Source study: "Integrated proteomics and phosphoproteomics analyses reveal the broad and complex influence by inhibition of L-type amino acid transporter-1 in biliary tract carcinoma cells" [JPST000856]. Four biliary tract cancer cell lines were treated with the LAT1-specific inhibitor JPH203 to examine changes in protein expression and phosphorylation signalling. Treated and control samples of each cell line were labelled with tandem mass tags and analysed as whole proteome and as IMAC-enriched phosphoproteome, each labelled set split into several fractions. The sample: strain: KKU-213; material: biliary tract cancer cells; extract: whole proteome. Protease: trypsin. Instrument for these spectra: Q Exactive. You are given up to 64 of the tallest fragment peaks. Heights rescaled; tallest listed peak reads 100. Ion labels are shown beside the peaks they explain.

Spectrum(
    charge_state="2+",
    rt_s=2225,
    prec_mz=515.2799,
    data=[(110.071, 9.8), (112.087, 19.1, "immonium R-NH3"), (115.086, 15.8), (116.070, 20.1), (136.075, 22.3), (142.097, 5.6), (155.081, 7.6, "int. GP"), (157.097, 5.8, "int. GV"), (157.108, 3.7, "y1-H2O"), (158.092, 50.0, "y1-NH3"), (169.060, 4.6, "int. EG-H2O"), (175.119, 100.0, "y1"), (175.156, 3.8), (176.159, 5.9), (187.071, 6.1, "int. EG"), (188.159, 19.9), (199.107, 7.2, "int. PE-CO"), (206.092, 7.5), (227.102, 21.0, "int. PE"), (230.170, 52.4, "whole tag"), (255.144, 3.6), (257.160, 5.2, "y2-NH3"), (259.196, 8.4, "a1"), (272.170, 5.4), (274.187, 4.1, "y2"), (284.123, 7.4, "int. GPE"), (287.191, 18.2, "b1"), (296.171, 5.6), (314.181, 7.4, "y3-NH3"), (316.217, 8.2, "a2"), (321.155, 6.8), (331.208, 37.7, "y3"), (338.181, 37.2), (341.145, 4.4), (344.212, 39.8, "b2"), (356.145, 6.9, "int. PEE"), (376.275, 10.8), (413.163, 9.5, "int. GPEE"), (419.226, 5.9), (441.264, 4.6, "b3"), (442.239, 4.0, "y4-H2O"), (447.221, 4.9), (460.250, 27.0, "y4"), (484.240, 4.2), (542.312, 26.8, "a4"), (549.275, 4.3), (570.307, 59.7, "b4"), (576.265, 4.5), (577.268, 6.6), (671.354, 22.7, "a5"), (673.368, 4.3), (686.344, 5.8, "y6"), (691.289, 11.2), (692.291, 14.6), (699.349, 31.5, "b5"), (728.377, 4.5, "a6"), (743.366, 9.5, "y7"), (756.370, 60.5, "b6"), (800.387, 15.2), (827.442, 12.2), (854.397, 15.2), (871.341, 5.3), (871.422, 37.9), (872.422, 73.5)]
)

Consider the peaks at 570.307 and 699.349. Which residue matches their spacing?
Between the peaks lies a gap of 129.042, matching glutamate (E), for which the residue mass is 129.043.

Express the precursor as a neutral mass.
With 1.00728 as the proton mass, (m/z − 1.00728) × 2 = 1028.545 Da.

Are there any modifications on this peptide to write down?
Yes, the following: a TMT 6/10/11-plex tag on the N-terminus.

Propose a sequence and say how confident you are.
(+229.16)-GGPEEGVR (prob. 99%)

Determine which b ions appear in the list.
b1, b2, b3, b4, b5 and b6.

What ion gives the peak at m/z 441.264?
The peak at m/z 441.264 is b3: the first 3 residues (GGP), charge 1+.

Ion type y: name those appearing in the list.
y1, y2, y3, y4, y6 and y7.